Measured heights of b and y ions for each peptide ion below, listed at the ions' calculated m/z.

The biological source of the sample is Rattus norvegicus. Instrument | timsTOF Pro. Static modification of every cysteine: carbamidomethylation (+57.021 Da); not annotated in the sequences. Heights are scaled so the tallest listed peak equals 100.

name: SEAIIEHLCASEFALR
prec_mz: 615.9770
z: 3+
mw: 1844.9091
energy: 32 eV
mzs: [723.364, 953.451, 666.822, 779.906, 815.424, 288.119, 401.203, 780.389, 722.383, 602.301, 1053.503, 1066.535, 359.240, 793.420, 1124.541, 635.351, 506.309, 1203.594, 1332.636, 514.287]
intensities: [100, 100, 99, 87, 81, 80, 80, 68, 64, 61, 53, 52, 42, 33, 30, 28, 26, 21, 15, 8]
annotation: ["y12++", "y8", "y11++", "y13++", "y14++", "b3", "b4", "b7", "y6", "y10++", "b9", "y9", "y3", "y7", "b10", "y5", "y4", "y10", "y11", "b5"]

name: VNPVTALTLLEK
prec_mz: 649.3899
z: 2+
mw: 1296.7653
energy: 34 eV
mzs: [888.540, 1084.661, 695.409, 502.324, 987.608, 410.240, 787.492, 214.119, 716.455, 389.239, 603.371, 311.171]
intensities: [100, 86, 48, 48, 43, 39, 35, 34, 30, 23, 17, 6]
annotation: ["y8", "y10", "b7", "y4", "y9", "b4", "y7", "b2", "y6", "y3", "y5", "b3"]

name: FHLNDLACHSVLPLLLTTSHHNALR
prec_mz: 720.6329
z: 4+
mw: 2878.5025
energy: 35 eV
mzs: [736.920, 886.513, 647.803, 809.414, 518.768, 842.996, 922.498, 374.204, 285.135, 793.462, 575.310, 610.342, 314.148, 554.753, 865.956, 598.269, 955.042, 740.373, 704.346, 811.410, 1036.528, 971.440, 627.289, 935.481]
intensities: [100, 85, 77, 73, 72, 64, 62, 55, 52, 50, 50, 49, 46, 46, 46, 37, 33, 31, 30, 30, 28, 21, 14, 6]
annotation: ["y13++", "y16++", "b11++", "b14++", "y9++", "y15++", "b16++", "y6++", "b2", "y14++", "y10++", "y5", "b5++", "b9++", "b15++", "b10++", "y17++", "b6", "b12++", "b7", "y9", "b8", "b5", "y8"]

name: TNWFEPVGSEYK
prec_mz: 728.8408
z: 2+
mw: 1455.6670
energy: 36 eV
mzs: [779.393, 1055.504, 908.436, 402.177, 583.272, 216.098, 549.246, 526.251, 682.341, 1310.569, 678.288, 439.219, 310.176, 1241.584, 874.409, 931.431]
intensities: [100, 59, 44, 44, 42, 34, 28, 25, 25, 21, 19, 18, 17, 13, 10, 8]
annotation: ["y7", "y9", "y8", "b3", "y5", "b2", "b4", "y4", "y6", "b11", "b5", "y3", "y2", "y10", "b7", "b8"]

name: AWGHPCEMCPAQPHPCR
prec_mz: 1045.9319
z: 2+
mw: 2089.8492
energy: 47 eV
mzs: [865.410, 666.314, 969.371, 432.202, 452.204, 962.463, 549.257, 1425.550]
intensities: [100, 97, 83, 66, 57, 57, 53, 17]
annotation: ["y7", "y5", "b8", "y3", "b4", "y8", "b5", "b12"]

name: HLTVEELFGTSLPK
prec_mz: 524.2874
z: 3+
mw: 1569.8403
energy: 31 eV
mzs: [749.419, 251.150, 602.351, 709.352, 580.309, 822.436]
intensities: [100, 85, 84, 70, 63, 53]
annotation: ["y7", "b2", "y6", "b6", "b5", "b7"]